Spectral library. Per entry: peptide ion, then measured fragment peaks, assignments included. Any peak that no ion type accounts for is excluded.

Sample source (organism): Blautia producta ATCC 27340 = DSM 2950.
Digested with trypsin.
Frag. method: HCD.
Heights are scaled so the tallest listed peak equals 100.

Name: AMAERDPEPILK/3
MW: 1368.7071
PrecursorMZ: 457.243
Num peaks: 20
102.055 9 immonium E
104.053 13 immonium M
129.102 55 y1-H2O
130.086 38 y1-NH3
147.113 45 y1
175.090 90 a2
203.084 24 b2
235.670 7 y4 2+
242.188 8 y2-H2O
260.196 50 y2
324.225 6 internal PIL
451.233 7 precursor-H2O 3+
470.333 44 y4
472.213 46 internal AERD
484.277 8 y8 2+
548.800 18 y9 2+
584.321 100 y10 2+
649.837 22 y11 2+
696.423 19 y6
900.391 7 b8
Confidence: 99%

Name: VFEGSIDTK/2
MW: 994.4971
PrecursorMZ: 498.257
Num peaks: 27
102.055 3 immonium E
120.080 100 immonium F
129.102 10 y1-H2O
130.086 4 y1-NH3
147.112 8 y1
201.122 2 internal SI
217.082 3 internal DT
219.148 95 a2
229.117 4 internal ID
230.148 6 y2-H2O
247.143 22 b2
248.160 40 y2
249.122 15 internal FE-CO
256.091 3 internal EGS-H2O
274.102 4 internal EGS
277.116 11 internal FE
345.177 5 y3-H2O
363.186 25 y3
373.171 4 internal GSID
476.270 7 y4
563.304 10 y5
602.311 5 y6-H2O
620.323 56 y6
731.354 25 y7-H2O
749.364 78 y7
878.420 3 y8-H2O
896.432 42 y8
Confidence: 99%

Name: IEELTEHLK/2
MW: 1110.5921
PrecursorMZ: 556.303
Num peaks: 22
102.055 16 immonium E
110.071 16 immonium H
129.102 18 y1-H2O
130.086 7 y1-NH3
147.113 11 y1
215.138 74 a2
231.097 5 internal TE
243.133 61 b2
251.149 8 internal HL
259.092 7 internal EE
260.195 9 y2
368.155 7 internal TEH
372.177 18 b3
397.255 18 y3
426.234 12 y7-H2O 2+
490.754 18 y8-H2O 2+
526.294 8 y4
627.344 37 y5
740.428 37 y6
851.463 21 y7-H2O
869.470 100 y7
998.513 56 y8
Confidence: 99%

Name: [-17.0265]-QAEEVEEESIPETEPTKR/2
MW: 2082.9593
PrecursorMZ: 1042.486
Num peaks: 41
183.073 1 b2
229.117 3 internal EV
241.081 5 internal EE-H2O
259.090 8 internal EE
312.117 6 b3
340.145 1 internal EEV-H2O
358.159 6 internal EEV
388.133 3 internal EEE
423.147 2 b4-H2O
441.158 25 b4
487.202 3 internal EEVE
501.311 13 y4
512.233 8 a5
522.217 4 b5-H2O
540.227 32 b5
630.355 4 y5
651.255 2 b6-H2O
669.268 18 b6
708.344 1 y12 2+
731.400 5 y6
772.870 1 y13 2+
780.305 1 b7-H2O
798.311 11 b7
822.403 3 y14 2+
860.442 2 y7
886.926 1 y15 2+
927.354 5 b8
940.466 2 y8-NH3
957.494 100 y8
996.373 5 b9-H2O
1014.389 2 b9
1033.476 3 precursor-H2O 2+
1070.579 8 y9
1109.452 1 b10-H2O
1157.609 14 y10
1268.639 1 y11-H2O
1286.649 10 y11
1397.672 1 y12-H2O
1415.696 8 y12
1526.720 2 y13-H2O
1544.729 8 y13
Confidence: 99%

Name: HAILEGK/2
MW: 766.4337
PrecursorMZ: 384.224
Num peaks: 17
110.071 100 immonium H
129.101 38 y1-H2O
130.085 11 y1-NH3
147.112 26 y1
181.107 20 a2
186.123 9 y2-H2O
204.133 37 y2
209.102 57 b2
304.174 18 b3-H2O
315.165 11 y3-H2O
322.184 18 b3
333.174 16 y3
435.269 15 b4
446.257 16 y4
559.345 12 y5
564.312 14 b5
630.376 21 y6
Confidence: 99%